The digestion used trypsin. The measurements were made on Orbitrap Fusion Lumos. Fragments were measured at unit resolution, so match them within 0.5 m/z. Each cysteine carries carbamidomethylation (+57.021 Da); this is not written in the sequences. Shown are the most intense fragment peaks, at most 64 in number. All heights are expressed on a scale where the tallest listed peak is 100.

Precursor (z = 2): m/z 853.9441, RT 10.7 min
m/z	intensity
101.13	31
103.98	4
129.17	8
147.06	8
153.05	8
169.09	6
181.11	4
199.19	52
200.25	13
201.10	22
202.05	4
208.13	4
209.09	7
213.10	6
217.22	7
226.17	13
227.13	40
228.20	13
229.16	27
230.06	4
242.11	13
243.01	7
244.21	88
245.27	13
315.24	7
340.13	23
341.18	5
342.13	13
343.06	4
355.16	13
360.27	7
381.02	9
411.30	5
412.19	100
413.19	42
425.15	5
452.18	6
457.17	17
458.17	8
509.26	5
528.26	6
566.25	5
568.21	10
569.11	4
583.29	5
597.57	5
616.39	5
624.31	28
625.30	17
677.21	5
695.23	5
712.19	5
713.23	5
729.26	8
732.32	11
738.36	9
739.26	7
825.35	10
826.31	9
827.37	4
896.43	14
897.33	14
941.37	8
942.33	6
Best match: ILQPMLDASNPDPAPK
Probability: 99%
Elemental formula: C75H123N19O24S
Theoretical neutral mass: 1705.8709 Da
Mass error: +1.6 ppm
Matched intensity: 47%
Backbone bonds with an ion: 12 of 15
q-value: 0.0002
Observed mass: 1705.874 Da
Stretches of unproven order: L6-D7, P11-D12
Marked peaks:
imm M 103.98
y1 147.06
a2 199.19
b2-H2O 209.09
y2-H2O 226.17
b2 227.13
y2 244.21
y3 315.24
b3 355.16
y4 412.19
b4 452.18
y5-H2O 509.26
b5-NH3 566.25
b5 583.29
y6 624.31
y7 738.36
y8 825.35
y9 896.43